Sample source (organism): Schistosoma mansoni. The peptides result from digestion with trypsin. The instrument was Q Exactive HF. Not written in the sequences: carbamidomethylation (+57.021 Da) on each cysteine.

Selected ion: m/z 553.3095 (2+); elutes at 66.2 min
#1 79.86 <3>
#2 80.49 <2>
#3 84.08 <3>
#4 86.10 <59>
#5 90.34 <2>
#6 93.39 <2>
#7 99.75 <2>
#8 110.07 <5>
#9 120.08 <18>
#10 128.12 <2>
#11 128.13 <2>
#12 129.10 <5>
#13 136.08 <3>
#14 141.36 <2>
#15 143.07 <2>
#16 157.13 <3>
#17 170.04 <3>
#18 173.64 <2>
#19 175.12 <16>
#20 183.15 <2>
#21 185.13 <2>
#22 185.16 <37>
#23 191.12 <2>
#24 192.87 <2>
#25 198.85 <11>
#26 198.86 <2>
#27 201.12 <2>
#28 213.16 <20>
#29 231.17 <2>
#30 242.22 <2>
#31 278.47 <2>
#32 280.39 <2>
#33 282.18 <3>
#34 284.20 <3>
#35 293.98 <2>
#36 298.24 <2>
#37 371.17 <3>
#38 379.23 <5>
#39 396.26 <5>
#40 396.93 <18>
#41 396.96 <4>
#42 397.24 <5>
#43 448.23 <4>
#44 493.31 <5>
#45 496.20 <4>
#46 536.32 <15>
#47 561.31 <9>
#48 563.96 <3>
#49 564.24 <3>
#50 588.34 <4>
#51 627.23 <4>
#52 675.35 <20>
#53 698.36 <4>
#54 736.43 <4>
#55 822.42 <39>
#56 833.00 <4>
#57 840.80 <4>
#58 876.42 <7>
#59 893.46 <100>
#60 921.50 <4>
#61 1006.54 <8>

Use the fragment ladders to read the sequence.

Taking the precursor at m/z 553.3095 with its charge of 2+, we get a neutral mass of 1104.604 Da.

y series, reading in from the C-terminus, initial value water plus a proton (19.018):
y1 175.12: +156.10 = R
y3 448.23: +273.11 = possibly C(+57.02) + L/I, or S + W
y4 561.31: +113.08 = L/I
y5 675.35: +114.04 = N
y6 822.42: +147.07 = F
y7 893.46: +71.04 = A
y8 1006.54: +113.08 = L/I
Taking the last y ion from MH+ leaves 99.07 = V

b ladder as read from the N-terminus, with a proton (1.007) as the base:
b2 213.16: +212.15 = possibly L/I + V
b3 284.20: +71.04 = A

Together the steps give VLAFNL<273.11>R, with each open stretch written as its mass. I and L are not distinguished.

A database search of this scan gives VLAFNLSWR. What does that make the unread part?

273.11: SW, 273.111 by calculation
The whole peptide comes to 1104.608 Da, against 1104.604 measured.

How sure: firm
Fragment assignments: 86.10 (immonium L/I), 120.08 (immonium F), 157.13 (LA-CO internal), 175.12 (y1), 185.13 (LA internal), 185.16 (a2), 201.12 (LS internal), 213.16 (b2), 284.20 (b3), 448.23 (y3), 561.31 (y4), 675.35 (y5), 822.42 (y6), 876.42 (y7-NH3), 893.46 (y7), 1006.54 (y8)